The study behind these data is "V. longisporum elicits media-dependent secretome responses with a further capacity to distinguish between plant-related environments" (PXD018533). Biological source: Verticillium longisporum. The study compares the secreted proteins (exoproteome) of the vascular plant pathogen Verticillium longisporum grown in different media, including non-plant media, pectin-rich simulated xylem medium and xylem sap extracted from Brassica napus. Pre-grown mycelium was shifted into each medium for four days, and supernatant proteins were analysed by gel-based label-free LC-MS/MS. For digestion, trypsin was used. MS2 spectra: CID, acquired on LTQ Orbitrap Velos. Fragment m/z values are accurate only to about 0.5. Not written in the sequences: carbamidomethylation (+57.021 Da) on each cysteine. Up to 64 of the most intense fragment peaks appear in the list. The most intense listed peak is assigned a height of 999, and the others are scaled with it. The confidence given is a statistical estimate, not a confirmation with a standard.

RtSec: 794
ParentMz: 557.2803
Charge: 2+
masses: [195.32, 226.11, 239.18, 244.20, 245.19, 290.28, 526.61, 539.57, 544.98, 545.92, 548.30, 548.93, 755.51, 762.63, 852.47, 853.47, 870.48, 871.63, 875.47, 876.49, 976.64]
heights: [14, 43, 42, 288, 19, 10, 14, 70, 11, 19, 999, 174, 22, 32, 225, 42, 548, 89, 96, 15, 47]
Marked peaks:
226.11 y2-H2O
239.18 b2
244.20 y2
548.30 p-H2O²⁺
755.51 b7
762.63 y7
852.47 b8-H2O
870.48 b8
871.63 b8 isotope
875.47 y8
876.49 y8 isotope
976.64 y9
Top hit: HTLSSQTDPK
Posterior probability: 0.99
Modified residues: none
Mass error: -0.1 ppm
Share of listed intensity explained: 87%
Measured neutral mass: 1112.546 Da